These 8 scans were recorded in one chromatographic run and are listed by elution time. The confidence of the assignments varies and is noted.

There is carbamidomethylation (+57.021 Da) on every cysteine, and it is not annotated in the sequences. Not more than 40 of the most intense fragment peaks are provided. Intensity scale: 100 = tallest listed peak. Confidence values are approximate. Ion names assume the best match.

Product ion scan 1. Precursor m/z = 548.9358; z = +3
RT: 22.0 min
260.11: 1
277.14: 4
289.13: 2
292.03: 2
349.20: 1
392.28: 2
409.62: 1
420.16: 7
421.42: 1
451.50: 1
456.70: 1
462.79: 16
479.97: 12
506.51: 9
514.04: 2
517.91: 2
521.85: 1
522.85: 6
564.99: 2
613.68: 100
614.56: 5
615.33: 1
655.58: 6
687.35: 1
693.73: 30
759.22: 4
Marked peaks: 613.68 is y12 2+; 693.73 is y13 2+; 462.79 is y13 3+; 479.97 is y9 2+; 506.51 is y14 3+; 420.16 is b4; 759.22 is y14 2+; 564.99 is y11 2+
Candidate: AGMCPAVGSSPTRPTR, probability 90%
Precursor error: -1.0 ppm
Intensity explained: 81%
Measured neutral mass: 1643.786 Da

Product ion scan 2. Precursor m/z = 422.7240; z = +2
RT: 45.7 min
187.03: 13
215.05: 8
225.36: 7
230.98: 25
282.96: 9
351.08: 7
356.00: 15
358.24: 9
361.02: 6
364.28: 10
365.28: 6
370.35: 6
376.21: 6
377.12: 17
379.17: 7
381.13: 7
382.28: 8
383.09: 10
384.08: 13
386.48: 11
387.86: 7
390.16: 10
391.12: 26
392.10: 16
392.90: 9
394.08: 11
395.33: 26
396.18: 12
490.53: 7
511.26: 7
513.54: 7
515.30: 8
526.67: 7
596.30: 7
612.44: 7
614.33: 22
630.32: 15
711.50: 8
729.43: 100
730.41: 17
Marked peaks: 729.43 is b7; 230.98 is y2; 614.33 is b6; 730.41 is b7 isotope; 630.32 is y6; 187.03 is a2; 215.05 is b2; 711.50 is b7-H2O; 596.30 is b6-H2O
Candidate: TIINATDP, probability 90%
Precursor error: -0.4 ppm
Intensity explained: 41%
Measured neutral mass: 843.433 Da

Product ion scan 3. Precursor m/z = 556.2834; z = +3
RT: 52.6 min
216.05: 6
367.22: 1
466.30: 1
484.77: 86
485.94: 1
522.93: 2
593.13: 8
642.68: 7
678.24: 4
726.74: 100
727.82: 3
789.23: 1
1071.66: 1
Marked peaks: 726.74 is y12 2+; 484.77 is y12 3+; 593.13 is y9 2+; 642.68 is y10 2+; 216.05 is b2; 678.24 is y11 2+
Candidate: TNPAVIPIECHYPR, probability 90%
Precursor error: -0.8 ppm
Intensity explained: 95%
Measured neutral mass: 1665.828 Da

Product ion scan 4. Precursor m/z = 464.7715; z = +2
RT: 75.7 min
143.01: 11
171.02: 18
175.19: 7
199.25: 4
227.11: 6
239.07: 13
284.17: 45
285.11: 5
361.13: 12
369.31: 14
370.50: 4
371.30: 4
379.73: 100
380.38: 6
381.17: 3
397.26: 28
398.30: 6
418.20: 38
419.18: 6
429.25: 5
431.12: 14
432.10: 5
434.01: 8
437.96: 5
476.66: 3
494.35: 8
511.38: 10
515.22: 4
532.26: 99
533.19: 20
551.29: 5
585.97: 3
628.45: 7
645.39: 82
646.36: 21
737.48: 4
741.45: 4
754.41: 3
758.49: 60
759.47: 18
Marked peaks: 379.73 is y6 2+; 532.26 is y4; 645.39 is y5; 758.49 is y6; 284.17 is b3; 418.20 is y3; 397.26 is b4; 646.36 is y5 isotope; 533.19 is y4 isotope; 759.47 is y6 isotope; 171.02 is b2; 369.31 is a4; 361.13 is y2; 143.01 is a2; 511.38 is b5; 494.35 is b5-NH3; 628.45 is y5-NH3; 175.19 is y1; 419.18 is y3 isotope; 398.30 is b4 isotope; 551.29 is b6-NH3; 515.22 is y4-NH3; 737.48 is b7-NH3; 741.45 is y6-NH3; 754.41 is b7
Candidate: GILLNGWR, probability 99%
Precursor error: -0.6 ppm
Intensity explained: 88%
Measured neutral mass: 927.528 Da

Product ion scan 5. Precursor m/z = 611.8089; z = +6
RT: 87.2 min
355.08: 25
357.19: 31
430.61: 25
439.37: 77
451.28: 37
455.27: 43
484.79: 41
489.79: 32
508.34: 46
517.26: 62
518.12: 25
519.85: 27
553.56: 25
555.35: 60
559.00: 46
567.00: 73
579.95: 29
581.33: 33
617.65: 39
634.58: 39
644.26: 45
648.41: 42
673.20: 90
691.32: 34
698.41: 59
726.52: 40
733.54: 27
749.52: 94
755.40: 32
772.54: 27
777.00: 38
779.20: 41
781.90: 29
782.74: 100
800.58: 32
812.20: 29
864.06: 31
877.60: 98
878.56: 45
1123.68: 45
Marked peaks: 877.60 is y7; 567.00 is b11 2+; 517.26 is b10 2+; 878.56 is y7 isotope; 726.52 is b14 2+; 617.65 is b12 2+; 451.28 is y3; 864.06 is b25 3+; 812.20 is y22 3+
Candidate: HSSLNAAHNTVTFAAGLHECGSVVQVTPDTLIYR, probability 90%
Precursor error: +1.1 ppm
Intensity explained: 25%
Measured neutral mass: 3664.810 Da

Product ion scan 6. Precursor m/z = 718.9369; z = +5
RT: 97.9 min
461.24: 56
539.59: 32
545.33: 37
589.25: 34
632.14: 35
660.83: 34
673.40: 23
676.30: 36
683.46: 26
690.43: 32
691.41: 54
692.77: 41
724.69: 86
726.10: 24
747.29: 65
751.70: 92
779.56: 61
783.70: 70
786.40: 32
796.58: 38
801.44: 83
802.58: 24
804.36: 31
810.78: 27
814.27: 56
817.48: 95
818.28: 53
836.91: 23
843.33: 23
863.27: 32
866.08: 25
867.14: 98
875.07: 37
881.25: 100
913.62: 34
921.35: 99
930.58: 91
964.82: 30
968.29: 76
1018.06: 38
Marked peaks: 867.14 is b15 2+; 817.48 is b14 2+; 461.24 is y4; 1018.06 is b18 2+; 589.25 is y5; 690.43 is y6; 804.36 is y7; 964.82 is y25 3+
Candidate: HGLDNYRGYSLGNWVCAAKFESNFNTQATNR, probability 90%
Precursor error: -1.8 ppm
Intensity explained: 21%
Measured neutral mass: 3589.648 Da

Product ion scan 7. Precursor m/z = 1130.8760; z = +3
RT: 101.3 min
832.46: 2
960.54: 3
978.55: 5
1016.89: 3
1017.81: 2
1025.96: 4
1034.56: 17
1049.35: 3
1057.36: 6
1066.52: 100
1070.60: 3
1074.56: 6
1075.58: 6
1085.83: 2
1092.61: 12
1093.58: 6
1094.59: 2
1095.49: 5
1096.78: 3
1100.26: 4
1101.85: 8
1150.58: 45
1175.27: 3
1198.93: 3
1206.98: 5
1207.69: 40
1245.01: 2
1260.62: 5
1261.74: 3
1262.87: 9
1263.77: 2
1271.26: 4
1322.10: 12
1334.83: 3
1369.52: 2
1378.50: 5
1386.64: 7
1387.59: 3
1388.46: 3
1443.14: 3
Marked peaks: 1066.52 is y19 2+; 1092.61 is b9; 1322.10 is y24 2+; 1101.85 is y20 2+; 1075.58 is b9-NH3; 1074.56 is b9-H2O; 1260.62 is b11; 978.55 is b8; 1271.26 is y23 2+; 1261.74 is b11 isotope; 1334.83 is y12; 832.46 is b7-H2O
Candidate: EVDYLETQNPAPPCVEVDEVLM(ox)EKQAATAK, probability 90%
Precursor error: +1.6 ppm
Intensity explained: 46%
Measured neutral mass: 3389.606 Da

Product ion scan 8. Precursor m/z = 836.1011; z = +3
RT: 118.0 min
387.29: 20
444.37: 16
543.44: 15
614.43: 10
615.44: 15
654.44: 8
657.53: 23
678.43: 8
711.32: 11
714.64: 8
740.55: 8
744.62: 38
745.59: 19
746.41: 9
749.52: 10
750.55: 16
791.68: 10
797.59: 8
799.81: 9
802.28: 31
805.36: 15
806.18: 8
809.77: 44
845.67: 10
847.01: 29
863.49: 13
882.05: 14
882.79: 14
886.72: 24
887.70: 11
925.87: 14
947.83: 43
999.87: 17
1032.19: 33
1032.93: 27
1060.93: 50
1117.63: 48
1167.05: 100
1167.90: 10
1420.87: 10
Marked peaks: 1167.05 is b23 2+; 1060.93 is b21 2+; 744.62 is y7; 1032.19 is b20 2+; 802.28 is b15-H2O 2+; 886.72 is y9; 657.53 is y6; 387.29 is y3; 745.59 is y7 isotope; 999.87 is y10; 444.37 is y4; 750.55 is b7; 543.44 is y5; 925.87 is b18 2+; 882.05 is b17 2+; 863.49 is b8; 887.70 is y9 isotope; 711.32 is b13 2+; 1420.87 is b13; 845.67 is b8-H2O; 654.44 is b12 2+; 797.59 is y8-H2O
Candidate: MM(ox)ISTAVIEDAELSLAASNVGLVR, probability 45%; alternatively M(ox)MISTAVIEDAELSLAASNVGLVR, probability 45%
Measured neutral mass: 2505.281 Da

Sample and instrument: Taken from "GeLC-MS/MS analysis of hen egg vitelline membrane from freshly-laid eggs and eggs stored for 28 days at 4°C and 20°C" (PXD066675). Sample source (organism): Gallus gallus. The study asks how the proteome of the hen egg vitelline membrane changes during 28 days of egg storage at 4 °C and at 20 °C. Membranes from freshly laid eggs and from stored eggs were pooled (six pools of four eggs per condition) and analysed by label-free GeLC-MS/MS in technical triplicate. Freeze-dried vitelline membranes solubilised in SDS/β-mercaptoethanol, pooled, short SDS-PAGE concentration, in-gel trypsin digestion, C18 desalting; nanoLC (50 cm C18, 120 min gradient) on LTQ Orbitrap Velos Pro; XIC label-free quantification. Sample details: strain: Lohmann Tradition laying hens; material: egg vitelline membrane; time: 28 days storage; treatment: storage at 4 °C. Digested with trypsin. Which instrument? LTQ Orbitrap Velos. Fragment masses are of low resolution, good to about 0.5 m/z.